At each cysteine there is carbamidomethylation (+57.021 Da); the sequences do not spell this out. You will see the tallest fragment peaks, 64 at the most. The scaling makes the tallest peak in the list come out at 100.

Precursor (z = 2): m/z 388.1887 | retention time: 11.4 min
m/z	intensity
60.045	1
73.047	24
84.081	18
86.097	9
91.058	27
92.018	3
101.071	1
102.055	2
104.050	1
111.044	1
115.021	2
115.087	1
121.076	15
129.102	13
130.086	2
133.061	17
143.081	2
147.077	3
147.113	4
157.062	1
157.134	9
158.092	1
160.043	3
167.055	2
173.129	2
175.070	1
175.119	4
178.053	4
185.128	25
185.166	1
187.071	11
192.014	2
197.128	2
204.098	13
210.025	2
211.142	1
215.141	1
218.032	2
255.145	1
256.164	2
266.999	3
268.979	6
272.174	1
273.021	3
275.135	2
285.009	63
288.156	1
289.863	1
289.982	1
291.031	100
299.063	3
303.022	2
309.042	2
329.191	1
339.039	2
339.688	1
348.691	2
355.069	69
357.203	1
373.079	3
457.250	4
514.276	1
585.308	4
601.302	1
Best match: SSSGGQPR, very likely
Formula: C29H50N12O13; Theoretical neutral mass: 774.3620 Da; Precursor error: +1.1 ppm; Share of listed intensity explained: 4%; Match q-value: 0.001; From protein: Complement C1q subcomponent subunit A (C1qa, P98086); Protein positions: 177-184; Species: Mus musculus; Neutral mass: 774.363 Da
Ion assignments:
175.119	y1
457.250	y4
147.077	a2
601.302	y6
255.145	y2-NH3
514.276	y5
157.062	b2-H2O
158.092	y1-NH3
101.071	immonium Q
60.045	a1
175.070	b2
272.174	y2

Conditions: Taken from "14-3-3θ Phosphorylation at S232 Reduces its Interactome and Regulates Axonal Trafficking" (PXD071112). Organism(s): Mus musculus. Experimental condition: material: cerebral cortex; genotype: Cre control; sex: male; time: 3 months of age; extract: anti-14-3-3θ immunoprecipitation. The proteins underwent trypsin digestion. Fragmentation by HCD; spectra measured on LTQ Orbitrap Velos.